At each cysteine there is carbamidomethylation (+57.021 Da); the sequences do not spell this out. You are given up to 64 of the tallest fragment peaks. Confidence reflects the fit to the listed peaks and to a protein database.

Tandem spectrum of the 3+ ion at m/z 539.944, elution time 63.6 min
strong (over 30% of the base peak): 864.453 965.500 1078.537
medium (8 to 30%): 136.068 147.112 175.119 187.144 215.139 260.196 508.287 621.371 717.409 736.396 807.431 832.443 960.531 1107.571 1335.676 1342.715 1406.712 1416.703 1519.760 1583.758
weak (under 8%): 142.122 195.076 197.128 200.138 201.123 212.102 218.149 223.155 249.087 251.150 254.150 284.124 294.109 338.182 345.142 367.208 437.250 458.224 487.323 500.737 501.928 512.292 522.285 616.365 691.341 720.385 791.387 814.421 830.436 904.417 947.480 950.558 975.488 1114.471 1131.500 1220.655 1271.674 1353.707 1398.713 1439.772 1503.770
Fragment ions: 1107.57 = y(9), 187.14 = y(3)(2+), 832.44 = y(7), 1406.71 = y(12), 960.53 = y(8), 717.41 = y(6), 1342.72 = y(12)-CH4SO, 260.20 = y(2), 1335.68 = y(11), 147.11 = y(1), 1439.77 = y(13)-CH4SO, 487.32 = y(4), 1220.66 = y(10), 501.93 = y(13)(3+), 616.37 = y(5), 1271.67 = y(11)-CH4SO, 345.14 = TEN internal, 1503.77 = y(13), 814.42 = y(7)-H2O, 284.12 = PAD internal, 212.10 = b(2), 1114.47 = b(10)-NH3, 1131.50 = b(10), 195.08 = b(2)-NH3
Proposed sequence: NPADIM[Oxidation]KDTENILK
Probability: 0.99
Runners-up: nothing close
PTMs: oxidation on M6
Backbone bonds with an ion: 13 of 13
Neutral mass: 1616.810 Da
Order taken from the database: none
Apparently also in the isolation window: ITGADLAVYR, charge 2, m/z 539.80; its peaks: 175.12 = y(1), 215.14 = b(2), 338.18 = y(2), 437.25 = y(3), 458.22 = b(5), 508.29 = y(4), 621.37 = y(5), 736.40 = y(6), 807.43 = y(7), 864.45 = y(8), 965.50 = y(9)

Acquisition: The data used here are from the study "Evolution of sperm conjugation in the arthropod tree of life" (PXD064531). Conditions of this sample: organism: Cuerna striata; material: spermatostyles (pooled from several males); extract: SDS-PAGE gel slice, in-gel tryptic digest; fraction: gel slice 3. Peptides were generated by digestion with trypsin. Data were collected on Orbitrap Fusion Lumos.